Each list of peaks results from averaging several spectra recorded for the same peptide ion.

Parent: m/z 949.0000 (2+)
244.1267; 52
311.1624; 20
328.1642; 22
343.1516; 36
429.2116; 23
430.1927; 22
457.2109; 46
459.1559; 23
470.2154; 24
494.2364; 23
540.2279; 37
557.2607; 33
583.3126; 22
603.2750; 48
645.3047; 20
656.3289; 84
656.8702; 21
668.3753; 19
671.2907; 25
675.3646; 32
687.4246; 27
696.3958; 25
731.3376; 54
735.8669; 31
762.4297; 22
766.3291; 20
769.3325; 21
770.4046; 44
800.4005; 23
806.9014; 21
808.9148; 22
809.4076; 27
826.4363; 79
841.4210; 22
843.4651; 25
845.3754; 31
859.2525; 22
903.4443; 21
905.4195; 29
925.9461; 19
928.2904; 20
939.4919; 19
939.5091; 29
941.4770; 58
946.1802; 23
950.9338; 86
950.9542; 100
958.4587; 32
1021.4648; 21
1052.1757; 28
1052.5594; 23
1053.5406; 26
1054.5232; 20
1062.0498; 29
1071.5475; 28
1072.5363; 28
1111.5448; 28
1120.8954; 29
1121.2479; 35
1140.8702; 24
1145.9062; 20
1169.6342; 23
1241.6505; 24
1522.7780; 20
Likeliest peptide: NNVQFQNLLGLVQANPQ
Confidence: near certain, 99%
Chemical formula: C83H133N25O26 | Theoretical neutral mass: 1895.9854 Da | Bonds covered: 10 of 16 | Residues the ladder does not order: N1-V3, Q4-F5, G10-L11, A14-N15, P16-Q17
Assignments: 244.1267 y2, 328.1642 b3, 429.2116 y4, 540.2279 y5-NH3, 557.2607 y5, 603.2750 b5, 656.3289 y6, 731.3376 b6, 809.4076 y8-NH3, 826.4363 y8, 845.3754 b7, 939.5091 y9, 958.4587 b8, 1053.5406 b9-H2O, 1054.5232 b9-NH3, 1071.5475 b9, 1072.5363 b9 isotope, 1111.5448 b10-NH3, 1241.6505 b11, 1522.7780 b14-NH3

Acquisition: Sampled organism(s): Zea mays. Fragmented using CID.